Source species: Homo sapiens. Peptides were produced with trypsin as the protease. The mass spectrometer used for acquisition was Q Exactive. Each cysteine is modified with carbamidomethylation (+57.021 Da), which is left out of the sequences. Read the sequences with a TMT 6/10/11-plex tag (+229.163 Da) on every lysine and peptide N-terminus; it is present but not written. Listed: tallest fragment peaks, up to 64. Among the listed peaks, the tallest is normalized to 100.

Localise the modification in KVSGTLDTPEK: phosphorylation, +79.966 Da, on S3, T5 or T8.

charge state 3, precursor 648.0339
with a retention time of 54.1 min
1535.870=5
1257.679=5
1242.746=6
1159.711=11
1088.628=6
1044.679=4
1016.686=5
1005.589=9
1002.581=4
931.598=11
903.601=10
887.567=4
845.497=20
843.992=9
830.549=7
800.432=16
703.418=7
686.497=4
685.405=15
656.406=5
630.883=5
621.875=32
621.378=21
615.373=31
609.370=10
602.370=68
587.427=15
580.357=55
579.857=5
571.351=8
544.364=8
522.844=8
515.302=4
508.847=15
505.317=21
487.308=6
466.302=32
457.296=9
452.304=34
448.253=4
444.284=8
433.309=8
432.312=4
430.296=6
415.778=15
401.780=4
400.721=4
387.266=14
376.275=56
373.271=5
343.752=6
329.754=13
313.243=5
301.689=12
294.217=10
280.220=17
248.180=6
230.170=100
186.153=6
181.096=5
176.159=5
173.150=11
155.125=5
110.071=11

The modification is on T8: KVSGTLDT(ph)PEK. b5 2+ at 466.302, b7 2+ at 580.357 and b5 at 931.598 can be explained by T8 but not by T5. Judged by b4 2+ at 415.778, b5 2+ at 466.302 and b7 2+ at 580.357, the fit is to T8 and not to S3.

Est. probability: 0.99
Annotation: 230.170 is whole tag, 602.370 is y3, 376.275 is y1, 580.357 is b7 2+, 466.302 is b5 2+, 621.875 is b8-H3PO4 2+, 615.373 is precursor-H3PO4 3+, 505.317 is y2, 800.432 is y5-H3PO4, 685.405 is y4-H3PO4, 587.427 is b1, 415.778 is b4 2+, 387.266 is b3 2+, 301.689 is y3 2+, 931.598 is b5, 1159.711 is b7, 903.601 is a5, 294.217 is b1 2+, 457.296 is b5-H2O 2+, 522.844 is b6 2+, 571.351 is b7-H2O 2+, 830.549 is b4, 343.752 is b2 2+, 1242.746 is b8-H3PO4, 487.308 is y2-H2O, 1257.679 is y10-H3PO4, 1016.686 is a6, 1044.679 is b6, 686.497 is b2, 400.721 is y5-H3PO4 2+